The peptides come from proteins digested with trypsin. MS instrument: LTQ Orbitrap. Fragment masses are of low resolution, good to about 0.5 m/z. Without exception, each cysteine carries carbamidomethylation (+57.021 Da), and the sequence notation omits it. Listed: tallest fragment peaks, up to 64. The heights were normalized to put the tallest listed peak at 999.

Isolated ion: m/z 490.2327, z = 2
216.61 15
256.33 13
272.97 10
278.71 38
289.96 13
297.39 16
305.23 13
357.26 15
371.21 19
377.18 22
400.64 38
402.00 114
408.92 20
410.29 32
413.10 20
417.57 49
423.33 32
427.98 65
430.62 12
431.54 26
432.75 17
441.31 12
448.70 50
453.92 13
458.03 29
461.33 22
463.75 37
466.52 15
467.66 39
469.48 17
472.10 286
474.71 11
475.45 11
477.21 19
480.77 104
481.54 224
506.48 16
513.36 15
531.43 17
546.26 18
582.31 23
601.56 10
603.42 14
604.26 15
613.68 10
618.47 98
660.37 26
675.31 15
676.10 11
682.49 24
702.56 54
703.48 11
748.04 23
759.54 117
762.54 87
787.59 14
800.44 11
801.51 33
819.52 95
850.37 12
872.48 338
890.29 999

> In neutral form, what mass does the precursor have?
The calculation (m/z − 1.00728) × 2 returns 978.451 Da.

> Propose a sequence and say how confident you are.
RYGPGSGSGAA, 99%

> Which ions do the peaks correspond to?
660.37 -> y9, 377.18 -> b3, 618.47 -> b6, 762.54 -> b8, 819.52 -> b9, 890.29 -> b10, 801.51 -> b9-H2O, 872.48 -> b10-H2O, 481.54 -> precursor-H2O++

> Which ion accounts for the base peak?
The peak at m/z 890.29 belongs to b10, i.e. the first 10 residues (RYGPGSGSGA), charge 1+.

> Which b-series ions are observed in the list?
b3, b6, b8, b9 and b10.

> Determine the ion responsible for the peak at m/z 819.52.
The signal at m/z 819.52 is annotated b9: the first 9 residues (RYGPGSGSG), charge 1+.

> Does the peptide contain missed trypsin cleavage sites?
Number missed: 1, directly after R1.